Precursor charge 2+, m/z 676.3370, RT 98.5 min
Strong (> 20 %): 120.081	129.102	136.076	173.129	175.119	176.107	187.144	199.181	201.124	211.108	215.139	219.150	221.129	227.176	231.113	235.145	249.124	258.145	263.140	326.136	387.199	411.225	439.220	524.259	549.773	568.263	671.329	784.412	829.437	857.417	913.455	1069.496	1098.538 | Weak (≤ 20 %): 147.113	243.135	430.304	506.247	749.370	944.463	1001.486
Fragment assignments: 175.119 y1 | 387.199 y3 | 524.259 y4 | 671.329 y5 | 784.412 y6 | 913.455 y7 | 211.108 b2 | 326.136 b3 | 439.220 b4 | 568.263 b5 | 506.247 y4-H2O | 411.225 a4 | 120.081 imm F
Proposed peptide: LN[Ammonia-loss]DIEIFHPDR 0.75 / anything else 0.25
Neutral mass: 1350.659 Da

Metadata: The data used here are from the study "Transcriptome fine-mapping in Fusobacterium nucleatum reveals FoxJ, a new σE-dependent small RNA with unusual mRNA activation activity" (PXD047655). Sample source (organism): Fusobacterium nucleatum subsp. nucleatum ATCC 23726. Protease for the digest: trypsin. The fragmentation method was HCD, and the measurements were made on Orbitrap Fusion.